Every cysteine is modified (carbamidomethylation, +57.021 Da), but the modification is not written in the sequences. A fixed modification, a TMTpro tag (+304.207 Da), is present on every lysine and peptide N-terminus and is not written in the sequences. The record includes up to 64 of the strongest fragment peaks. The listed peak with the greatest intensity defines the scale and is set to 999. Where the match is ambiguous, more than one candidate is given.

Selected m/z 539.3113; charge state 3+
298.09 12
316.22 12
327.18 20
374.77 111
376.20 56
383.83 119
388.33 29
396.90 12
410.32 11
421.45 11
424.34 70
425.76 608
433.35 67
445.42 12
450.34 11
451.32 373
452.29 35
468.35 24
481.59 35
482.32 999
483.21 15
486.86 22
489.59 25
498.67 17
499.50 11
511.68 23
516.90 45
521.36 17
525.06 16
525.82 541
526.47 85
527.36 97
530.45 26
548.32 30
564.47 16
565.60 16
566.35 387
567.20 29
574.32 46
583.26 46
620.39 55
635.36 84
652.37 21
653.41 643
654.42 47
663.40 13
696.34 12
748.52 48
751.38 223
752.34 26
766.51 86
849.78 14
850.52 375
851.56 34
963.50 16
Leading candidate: DSIMVLSDK [0.99]
PTMs: only the fixed ones; Molecular formula: C58[13C]14H124N12[15N]4O22S; Intensity explained: 88%; Protein match: Cyclic GMP-AMP phosphodiesterase SMPDL3A (SMPDL3A, Q92484); Taxon: Homo sapiens
Marked peaks: [(451.32, "y1"), (566.35, "y2"), (653.41, "y3"), (766.51, "y4"), (383.83, "y4 2+"), (620.39, "b3"), (751.38, "b4"), (376.20, "b4 2+"), (850.52, "b5"), (425.76, "b5 2+"), (482.32, "b6 2+"), (525.82, "b7 2+"), (583.26, "b8 2+"), (548.32, "y2-H2O"), (635.36, "y3-H2O"), (748.52, "y4-H2O"), (374.77, "y4-H2O 2+"), (424.34, "y5-H2O 2+"), (516.90, "b7-H2O 2+"), (574.32, "b8-H2O 2+"), (452.29, "y1 isotope"), (567.20, "y2 isotope"), (654.42, "y3 isotope"), (752.34, "b4 isotope"), (851.56, "b5 isotope")]

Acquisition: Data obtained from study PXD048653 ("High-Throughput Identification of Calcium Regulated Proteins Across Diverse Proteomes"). The origin of the sample is Homo sapiens. Sample details: strain: HEK293T; material: cell lysate, soluble fraction after heating; treatment: thermal gradient 42-62 °C (PISA); fraction: 3. The proteins were cleaved with trypsin. Spectra from Orbitrap Eclipse, fragmentation method CID. Fragments were measured at unit resolution, so match them within 0.5 m/z.